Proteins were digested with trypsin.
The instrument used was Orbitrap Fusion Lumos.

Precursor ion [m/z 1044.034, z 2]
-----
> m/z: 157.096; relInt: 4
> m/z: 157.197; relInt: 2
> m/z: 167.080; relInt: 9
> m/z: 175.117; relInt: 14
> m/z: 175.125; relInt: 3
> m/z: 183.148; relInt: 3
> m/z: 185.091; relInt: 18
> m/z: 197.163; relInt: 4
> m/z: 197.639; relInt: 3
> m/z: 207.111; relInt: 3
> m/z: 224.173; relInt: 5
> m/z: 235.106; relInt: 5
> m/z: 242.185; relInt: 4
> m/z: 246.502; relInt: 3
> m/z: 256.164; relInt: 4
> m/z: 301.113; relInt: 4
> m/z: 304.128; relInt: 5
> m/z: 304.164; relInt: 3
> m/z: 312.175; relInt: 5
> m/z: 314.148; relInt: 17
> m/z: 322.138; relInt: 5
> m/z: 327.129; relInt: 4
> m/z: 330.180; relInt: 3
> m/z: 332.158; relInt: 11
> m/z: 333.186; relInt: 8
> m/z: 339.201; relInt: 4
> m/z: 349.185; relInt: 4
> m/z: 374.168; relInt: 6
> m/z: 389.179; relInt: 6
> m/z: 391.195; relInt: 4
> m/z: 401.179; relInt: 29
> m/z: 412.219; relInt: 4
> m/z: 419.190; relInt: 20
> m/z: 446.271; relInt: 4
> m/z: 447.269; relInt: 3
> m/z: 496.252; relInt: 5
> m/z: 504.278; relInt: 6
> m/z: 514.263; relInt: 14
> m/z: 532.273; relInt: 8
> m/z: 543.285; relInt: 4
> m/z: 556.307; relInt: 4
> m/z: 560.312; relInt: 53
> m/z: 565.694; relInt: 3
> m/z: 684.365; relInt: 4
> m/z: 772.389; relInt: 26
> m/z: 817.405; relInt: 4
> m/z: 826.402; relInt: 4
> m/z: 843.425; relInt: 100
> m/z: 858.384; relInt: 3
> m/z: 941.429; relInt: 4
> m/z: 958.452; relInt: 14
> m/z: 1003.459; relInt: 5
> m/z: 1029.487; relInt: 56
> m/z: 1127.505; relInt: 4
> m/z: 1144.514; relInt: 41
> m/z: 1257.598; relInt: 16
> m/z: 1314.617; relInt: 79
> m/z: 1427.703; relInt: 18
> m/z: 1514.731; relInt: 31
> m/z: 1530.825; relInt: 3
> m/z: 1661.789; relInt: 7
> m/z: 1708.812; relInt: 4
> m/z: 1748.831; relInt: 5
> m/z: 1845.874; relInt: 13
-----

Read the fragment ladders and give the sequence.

Precursor m/z = 1044.034, charge = 2+, neutral mass = 2086.053 Da.

y ladder from the C-terminus, baseline water + proton = 19.018:
y1 175.117: +156.099 = R
y3 333.186: +158.069 = possibly A + S, or G + T (order not shown)
y4 446.271: +113.085 = L/I
y5 560.312: +114.041 = N
y7 772.389: +212.077 = possibly D + P (order not shown)
y8 843.425: +71.036 = A
y9 958.452: +115.027 = D
y10 1029.487: +71.035 = A
y11 1144.514: +115.027 = D
y12 1257.598: +113.084 = L/I
y13 1314.617: +57.019 = G
y14 1427.703: +113.086 = L/I
y15 1514.731: +87.028 = S
y16 1661.789: +147.058 = F
y17 1748.831: +87.042 = S
y18 1845.874: +97.043 = P
Spacing between the final y ion and MH+: 241.19 = possibly K + L/I (order not shown)

So far the sequence reads {241.19}PSFSLGLDADA{212.077}NL{158.069}R, with masses in place of the unread parts. L = Leu or Ile.

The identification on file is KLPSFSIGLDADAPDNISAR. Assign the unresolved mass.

KL accounts for the 241.19 gap (calc. 241.179).
PD accounts for the 212.077 gap (calc. 212.080).
SA accounts for the 158.069 gap (calc. 158.069).
Total: 2086.069 Da calculated, 2086.053 Da from the precursor.

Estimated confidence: 0.99
Fragment annotation: int PS-CO (157.10), int PS-H2O (167.08), y1 (175.12), int PS (185.09), int SF-CO (207.11), b2-H2O (224.17), int SF (235.11), b2 (242.19), int SFS-H2O (304.13), int PSF-H2O (314.15), int SFS (322.14), int PDN (327.13), int PSF (332.16), y3 (333.19), int PSFS (419.19), y4 (446.27), int PSFSI (532.27), y5-NH3 (543.29), b5-NH3 (556.31), y5 (560.31), y7 (772.39), y8-NH3 (826.40), y8 (843.43), y9-NH3 (941.43), y9 (958.45), y10 (1029.49), y11 (1144.51), y12 (1257.60), y13 (1314.62), y14 (1427.70), y15 (1514.73), y16 (1661.79), y17 (1748.83), y18 (1845.87)